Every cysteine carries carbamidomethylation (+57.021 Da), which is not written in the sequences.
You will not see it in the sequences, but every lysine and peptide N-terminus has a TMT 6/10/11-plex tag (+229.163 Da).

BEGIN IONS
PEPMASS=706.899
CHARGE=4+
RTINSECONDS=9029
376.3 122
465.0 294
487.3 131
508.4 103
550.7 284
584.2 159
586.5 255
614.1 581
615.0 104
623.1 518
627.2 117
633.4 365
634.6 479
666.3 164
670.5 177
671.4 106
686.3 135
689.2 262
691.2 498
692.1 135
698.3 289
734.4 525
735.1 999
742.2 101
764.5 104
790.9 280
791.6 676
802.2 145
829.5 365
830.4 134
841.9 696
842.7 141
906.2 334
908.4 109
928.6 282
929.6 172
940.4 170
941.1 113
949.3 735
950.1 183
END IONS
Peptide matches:
  VSAVDQVSQTISLTRPFHN(-17.03)GVK (confidence 65%)
Ion assignments:
y1: 376.3
b3: 487.3
y8²⁺: 584.2
b4: 586.5
y15³⁺: 633.4
y9²⁺: 634.6
y16³⁺: 666.3
b11-H2O²⁺: 670.5
y10²⁺: 691.2
y11²⁺: 734.4
y12²⁺: 790.9
b6: 829.5
b6 isotope: 830.4
y13²⁺: 841.9
b15²⁺: 908.4
b7: 928.6
b7 isotope: 929.6
y15²⁺: 949.3

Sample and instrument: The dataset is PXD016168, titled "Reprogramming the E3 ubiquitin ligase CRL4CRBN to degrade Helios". The biological source of the sample is Homo sapiens. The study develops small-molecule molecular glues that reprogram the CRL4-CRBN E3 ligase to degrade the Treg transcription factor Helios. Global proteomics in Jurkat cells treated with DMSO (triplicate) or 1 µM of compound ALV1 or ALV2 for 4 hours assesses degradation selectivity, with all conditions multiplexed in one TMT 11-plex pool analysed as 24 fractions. Conditions of this sample: run type: fraction series; strain: Jurkat; material: cells; health: T-cell acute lymphoblastic leukemia cell line; time: 4 hours; tmt channels: vehicle (DMSO) x3, ALV1 1 µM, ALV2 1 µM; fraction: 21. Proteolysis was carried out with trypsin. Run on Orbitrap Fusion Lumos, fragmented with CID. Expect fragment mass errors of up to 0.5 m/z.